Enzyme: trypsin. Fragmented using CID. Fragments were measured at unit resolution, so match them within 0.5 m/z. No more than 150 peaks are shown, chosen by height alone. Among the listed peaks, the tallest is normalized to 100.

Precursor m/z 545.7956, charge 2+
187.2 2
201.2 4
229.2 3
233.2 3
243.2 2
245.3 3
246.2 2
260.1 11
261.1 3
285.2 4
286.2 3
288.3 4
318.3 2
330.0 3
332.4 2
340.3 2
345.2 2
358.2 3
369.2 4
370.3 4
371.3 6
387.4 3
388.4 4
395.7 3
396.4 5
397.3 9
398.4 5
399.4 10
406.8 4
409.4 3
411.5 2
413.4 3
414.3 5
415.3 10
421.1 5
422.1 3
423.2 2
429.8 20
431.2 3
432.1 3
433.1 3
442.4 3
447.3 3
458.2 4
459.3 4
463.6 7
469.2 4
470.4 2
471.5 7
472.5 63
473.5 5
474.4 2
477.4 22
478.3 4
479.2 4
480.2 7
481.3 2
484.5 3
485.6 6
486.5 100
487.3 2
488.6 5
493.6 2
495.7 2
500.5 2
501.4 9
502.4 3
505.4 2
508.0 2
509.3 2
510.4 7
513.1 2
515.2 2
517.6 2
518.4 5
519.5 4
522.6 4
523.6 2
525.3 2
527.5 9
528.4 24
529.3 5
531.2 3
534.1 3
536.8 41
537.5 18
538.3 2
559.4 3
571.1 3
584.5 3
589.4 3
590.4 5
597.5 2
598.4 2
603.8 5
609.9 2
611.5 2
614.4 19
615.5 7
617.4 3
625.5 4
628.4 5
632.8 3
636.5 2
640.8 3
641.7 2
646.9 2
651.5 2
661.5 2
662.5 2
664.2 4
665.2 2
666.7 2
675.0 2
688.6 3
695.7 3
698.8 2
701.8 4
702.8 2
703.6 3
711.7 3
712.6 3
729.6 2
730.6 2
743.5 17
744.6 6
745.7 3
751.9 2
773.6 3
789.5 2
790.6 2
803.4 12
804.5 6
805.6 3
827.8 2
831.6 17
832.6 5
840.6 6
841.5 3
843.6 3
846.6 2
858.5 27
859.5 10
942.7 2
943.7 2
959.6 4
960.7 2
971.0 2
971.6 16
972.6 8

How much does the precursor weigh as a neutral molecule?
1089.577 Da. Working: subtract the proton mass 1.00728 from the m/z, then multiply by 2.

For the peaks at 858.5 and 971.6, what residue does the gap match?
The spacing comes out at 113.1. That corresponds to leucine or isoleucine (L/I), residue mass 113.1.

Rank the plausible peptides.
MQKLIEDIT
Match probability: 0.99

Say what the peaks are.
ion	m/z
y2	233.2
b2-NH3	243.2
b2	260.1
b3-H2O	370.3
b3	388.4
b7++	429.8
y4	477.4
y4 13C	478.3
b8++	486.5
b4	501.4
b4 13C	502.4
prec-H2O++	536.8
y5	590.4
b5	614.4
b5 13C	615.5
b6	743.5
b6 13C	744.6
y7	831.6
y7 13C	832.6
b7	858.5
b7 13C	859.5
y8	959.6
y8 13C	960.7
b8	971.6
b8 13C	972.6

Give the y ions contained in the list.
y2, y4, y5, y7 and y8.

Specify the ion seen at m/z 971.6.
mz=971.6; ion=b8; description=the first 8 residues (MQKLIEDI), charge 1+

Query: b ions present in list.
b2, b3, b4, b5, b6, b7 and b8.

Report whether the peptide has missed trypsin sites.
Number missed: 1, directly after K3.